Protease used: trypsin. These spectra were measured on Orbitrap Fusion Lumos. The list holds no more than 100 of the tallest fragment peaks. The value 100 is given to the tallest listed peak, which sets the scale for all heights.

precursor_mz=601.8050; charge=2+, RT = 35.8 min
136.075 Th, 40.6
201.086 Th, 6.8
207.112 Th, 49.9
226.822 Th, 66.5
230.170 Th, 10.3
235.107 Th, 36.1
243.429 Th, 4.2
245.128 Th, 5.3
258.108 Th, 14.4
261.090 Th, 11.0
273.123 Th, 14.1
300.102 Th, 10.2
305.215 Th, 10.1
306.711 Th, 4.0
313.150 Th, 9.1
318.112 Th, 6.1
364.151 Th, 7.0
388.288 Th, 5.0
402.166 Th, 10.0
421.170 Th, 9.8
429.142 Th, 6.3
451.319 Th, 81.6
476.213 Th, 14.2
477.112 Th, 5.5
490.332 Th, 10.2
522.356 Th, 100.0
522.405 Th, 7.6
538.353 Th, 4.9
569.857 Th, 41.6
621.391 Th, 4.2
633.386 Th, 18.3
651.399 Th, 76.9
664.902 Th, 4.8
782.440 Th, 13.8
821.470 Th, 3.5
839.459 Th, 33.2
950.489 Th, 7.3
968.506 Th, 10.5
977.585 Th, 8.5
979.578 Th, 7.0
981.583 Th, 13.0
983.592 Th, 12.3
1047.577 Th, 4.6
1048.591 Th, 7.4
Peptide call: YAEGMEAK(+304.21)
Probability correct: 99%
Chemical formula: C46[13C]7H84N10[15N]2O17S; Theoretical neutral mass: 1201.5974 Da; Precursor mass error: -1.6 ppm; Intensity explained: 66%; Cleavages seen: 6 of 7; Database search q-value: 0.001; Protein match: Large ribosomal subunit protein bL9 (rplI, Q6MRP1); Position in protein: 132-139; Neutral mass: 1201.595 Da; Residues whose order the peaks leave open: Y1-A2
Fragment ions: 136.075 [immonium Y]; 201.086 [int AE]; 207.112 [a2]; 235.107 [b2]; 258.108 [int AEG]; 261.090 [int ME]; 300.102 [int EGM-H2O]; 305.215 [tag ion]; 318.112 [int EGM]; 364.151 [b3]; 421.170 [b4]; 451.319 [y1]; 522.356 [y2]; 633.386 [y3-H2O]; 651.399 [y3]; 782.440 [y4]; 839.459 [y5]; 950.489 [y6-H2O]; 968.506 [y6]